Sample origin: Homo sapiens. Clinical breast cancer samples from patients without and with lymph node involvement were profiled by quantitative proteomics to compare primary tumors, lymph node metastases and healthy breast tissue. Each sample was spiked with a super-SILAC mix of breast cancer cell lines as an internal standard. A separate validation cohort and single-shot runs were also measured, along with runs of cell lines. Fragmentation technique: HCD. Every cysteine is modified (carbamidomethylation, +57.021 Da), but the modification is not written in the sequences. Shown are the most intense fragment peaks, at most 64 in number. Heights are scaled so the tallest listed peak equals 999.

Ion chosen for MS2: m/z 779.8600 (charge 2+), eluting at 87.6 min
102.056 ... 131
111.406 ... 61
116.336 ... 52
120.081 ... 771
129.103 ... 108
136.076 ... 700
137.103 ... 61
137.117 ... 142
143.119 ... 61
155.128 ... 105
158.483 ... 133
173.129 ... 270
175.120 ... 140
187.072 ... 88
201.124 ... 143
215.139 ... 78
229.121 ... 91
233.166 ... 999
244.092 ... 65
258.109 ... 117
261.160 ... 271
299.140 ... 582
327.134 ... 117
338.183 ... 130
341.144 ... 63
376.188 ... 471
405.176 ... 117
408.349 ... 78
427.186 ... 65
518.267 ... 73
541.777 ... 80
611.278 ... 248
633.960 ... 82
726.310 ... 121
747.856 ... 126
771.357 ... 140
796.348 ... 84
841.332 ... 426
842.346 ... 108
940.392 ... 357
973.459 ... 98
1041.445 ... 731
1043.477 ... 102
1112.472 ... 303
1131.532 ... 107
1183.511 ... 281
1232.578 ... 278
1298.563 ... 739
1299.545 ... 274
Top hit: FIDAATVDDSGEYR (0.99)
Formula: C67H99N17O26
Monoisotopic mass: 1557.6947 Da
Error: +6.9 ppm
Matched intensity: 69%
Protein: Low affinity immunoglobulin gamma Fc region receptor III-A (FCGR3A, P08637)
Protein's organism: Homo sapiens
Neutral mass: 1557.705 Da
Assignments:
233.166: a(2)
120.081: imm F
1298.563: y(12)
1041.445: y(9)
136.076: imm Y
376.188: b(3)
841.332: y(7)
940.392: y(8)
1112.472: y(10)
1183.511: y(11)
261.160: b(2)
173.129: TV-CO internal
611.278: y(5)
201.124: TV internal
175.120: y(1)
102.056: imm E
338.183: y(2)
726.310: y(6)
258.109: DAA internal
229.121: ID internal
187.072: DA internal
518.267: b(5)